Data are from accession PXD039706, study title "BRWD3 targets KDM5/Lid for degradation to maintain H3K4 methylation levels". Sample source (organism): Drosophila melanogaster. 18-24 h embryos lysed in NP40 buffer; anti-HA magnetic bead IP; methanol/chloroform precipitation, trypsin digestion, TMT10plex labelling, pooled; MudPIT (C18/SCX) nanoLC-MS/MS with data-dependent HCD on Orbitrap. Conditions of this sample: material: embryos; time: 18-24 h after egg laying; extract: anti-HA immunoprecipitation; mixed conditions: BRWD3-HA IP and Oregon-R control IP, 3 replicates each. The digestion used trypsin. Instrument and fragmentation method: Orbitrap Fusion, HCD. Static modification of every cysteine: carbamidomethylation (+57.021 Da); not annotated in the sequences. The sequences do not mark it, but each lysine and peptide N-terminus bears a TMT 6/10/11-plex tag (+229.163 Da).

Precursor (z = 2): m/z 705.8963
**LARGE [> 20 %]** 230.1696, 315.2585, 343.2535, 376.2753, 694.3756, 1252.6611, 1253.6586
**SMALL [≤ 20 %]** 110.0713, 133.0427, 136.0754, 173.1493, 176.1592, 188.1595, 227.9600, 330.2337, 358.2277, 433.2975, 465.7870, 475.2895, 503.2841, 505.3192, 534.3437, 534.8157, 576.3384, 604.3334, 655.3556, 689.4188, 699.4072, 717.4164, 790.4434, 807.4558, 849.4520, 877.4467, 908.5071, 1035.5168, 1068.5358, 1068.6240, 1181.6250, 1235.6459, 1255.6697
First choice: LCTLCTGK, probability 99%
Mods: only the fixed ones | Chemical formula: C54[13C]8H109N13[15N]2O17S2 | Matched intensity: 64% | Protein: Transferrin 2 (Tsf2, Q9VTZ5) | Order not shown by the fragments: none
Marked peaks: intact tag = 230.1696, b1 = 343.2535, y1 = 376.2753, y4 = 694.3756, a1 = 315.2585, b2 = 503.2841, y7 = 1068.5358, b3 = 604.3334, b4 = 717.4164, y3 = 534.3437, a3 = 576.3384, b5 = 877.4467, y5 = 807.4558, y2 = 433.2975, a5 = 849.4520, y6 = 908.5071, a4 = 689.4188, b7 = 1035.5168, a2 = 475.2895, imm. C(cam) = 133.0427, b4-18 = 699.4072